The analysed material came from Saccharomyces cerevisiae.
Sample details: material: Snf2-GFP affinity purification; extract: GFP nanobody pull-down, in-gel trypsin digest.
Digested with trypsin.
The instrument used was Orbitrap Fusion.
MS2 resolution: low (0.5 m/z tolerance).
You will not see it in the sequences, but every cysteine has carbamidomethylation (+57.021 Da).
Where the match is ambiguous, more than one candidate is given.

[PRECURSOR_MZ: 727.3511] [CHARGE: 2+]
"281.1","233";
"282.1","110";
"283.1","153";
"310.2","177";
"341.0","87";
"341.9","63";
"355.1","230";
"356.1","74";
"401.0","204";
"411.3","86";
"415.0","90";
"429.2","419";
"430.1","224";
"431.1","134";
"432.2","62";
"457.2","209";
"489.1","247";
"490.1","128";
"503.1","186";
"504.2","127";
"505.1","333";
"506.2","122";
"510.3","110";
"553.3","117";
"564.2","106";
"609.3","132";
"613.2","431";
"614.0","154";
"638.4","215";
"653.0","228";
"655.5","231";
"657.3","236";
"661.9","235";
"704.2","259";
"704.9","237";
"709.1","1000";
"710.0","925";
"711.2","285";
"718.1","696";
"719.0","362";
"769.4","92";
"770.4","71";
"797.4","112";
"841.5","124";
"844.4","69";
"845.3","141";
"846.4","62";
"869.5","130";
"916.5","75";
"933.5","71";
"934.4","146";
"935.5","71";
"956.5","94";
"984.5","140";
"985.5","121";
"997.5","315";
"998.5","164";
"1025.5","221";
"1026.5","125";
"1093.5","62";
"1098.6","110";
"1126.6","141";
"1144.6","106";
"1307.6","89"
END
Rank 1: SGTS[Formyl]HDAIFSIYK
Probability: 45%
Not ruled out: SGT[Formyl]SHDAIFSIYK (confidence 30%); [Formyl]-SGTSHDAIFSIYK (confidence 10%); S[Formyl]GTSHDAIFSIYK (confidence 5%)
These differ only in where the modification sits.
Protein: Transcription regulatory protein SNF12 (SNF12, P53628) | Residues: 322-334 | Observed mass: 1452.688 Da
Interpreted peaks (top candidate): 310.2 = y2 | 510.3 = y4 | 657.3 = y5 | 841.5 = y7 | 956.5 = y8 | 1093.5 = y9 | 655.5 = y11^2+ | 613.2 = b6 | 797.4 = b8 | 1144.6 = b11 | 1307.6 = b12 | 1126.6 = b11-H2O | 916.5 = a9 | 718.1 = prec-H2O^2+ | 614.0 = b6 iso1